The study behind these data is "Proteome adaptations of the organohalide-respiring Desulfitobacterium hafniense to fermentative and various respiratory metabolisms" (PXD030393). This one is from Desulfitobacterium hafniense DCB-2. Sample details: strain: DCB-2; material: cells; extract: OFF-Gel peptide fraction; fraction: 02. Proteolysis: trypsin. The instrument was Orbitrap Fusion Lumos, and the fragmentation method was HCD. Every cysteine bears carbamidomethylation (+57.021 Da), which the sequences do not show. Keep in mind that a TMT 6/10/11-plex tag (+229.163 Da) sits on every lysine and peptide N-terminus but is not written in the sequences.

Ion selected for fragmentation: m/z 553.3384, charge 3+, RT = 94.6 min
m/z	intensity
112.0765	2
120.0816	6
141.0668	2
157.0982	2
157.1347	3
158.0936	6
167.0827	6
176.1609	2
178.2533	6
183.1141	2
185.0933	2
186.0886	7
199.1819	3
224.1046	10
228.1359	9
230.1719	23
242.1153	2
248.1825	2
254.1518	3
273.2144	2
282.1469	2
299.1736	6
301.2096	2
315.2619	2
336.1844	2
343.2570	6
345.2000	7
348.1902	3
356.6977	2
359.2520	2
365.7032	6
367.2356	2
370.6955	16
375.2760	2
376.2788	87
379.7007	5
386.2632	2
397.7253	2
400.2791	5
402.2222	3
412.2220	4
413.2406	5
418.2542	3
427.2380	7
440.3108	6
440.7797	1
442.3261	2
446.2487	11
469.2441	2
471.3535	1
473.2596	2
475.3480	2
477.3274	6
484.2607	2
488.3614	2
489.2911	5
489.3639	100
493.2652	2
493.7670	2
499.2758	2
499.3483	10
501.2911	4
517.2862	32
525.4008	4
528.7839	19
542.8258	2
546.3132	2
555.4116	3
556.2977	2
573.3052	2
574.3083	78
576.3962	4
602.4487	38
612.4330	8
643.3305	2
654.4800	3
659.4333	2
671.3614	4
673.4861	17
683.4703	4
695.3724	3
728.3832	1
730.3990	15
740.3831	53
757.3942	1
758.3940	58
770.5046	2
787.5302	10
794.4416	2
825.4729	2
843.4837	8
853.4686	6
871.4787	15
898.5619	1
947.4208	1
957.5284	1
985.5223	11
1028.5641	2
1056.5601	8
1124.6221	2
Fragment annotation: 376.2788 (y1); 489.3639 (y2); 602.4487 (y3); 673.4861 (y4); 787.5302 (y5); 345.2000 (b1); 446.2487 (b2); 517.2862 (b3); 574.3083 (b4); 671.3614 (b5); 758.3940 (b6); 871.4787 (b7); 985.5223 (b8); 1056.5601 (b9); 359.2520 (y1-NH3); 471.3535 (y2-H2O); 770.5046 (y5-NH3); 499.2758 (b3-H2O); 556.2977 (b4-H2O); 740.3831 (b6-H2O); 853.4686 (b7-H2O); 418.2542 (a2); 489.2911 (a3); 546.3132 (a4); 730.3990 (a6); 843.4837 (a7); 957.5284 (a8); 1028.5641 (a9); 157.0982 (internal PS-CO); 158.0936 (internal NA-CO); 167.0827 (internal PS-H2O); 185.0933 (internal PS); 186.0886 (internal NA); 224.1046 (internal GPS-H2O); 228.1359 (internal LN); 242.1153 (internal GPS); 299.1736 (internal LNA); 412.2220 (internal PSLN); 230.1719 (whole tag)
Ranked matches:
- DTAGPSLNALIK [0.99]
Chemical formula: C68[13C]8H130N16[15N]2O22
Monoisotopic mass: 1656.9816 Da
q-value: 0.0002
From protein: Putative K(+)-stimulated pyrophosphate-energized sodium pump (hppA, B8FXV7)
Residues: 646-657
Taxon: Desulfitobacterium hafniense
Neutral mass: 1656.993 Da
Order taken from the database: none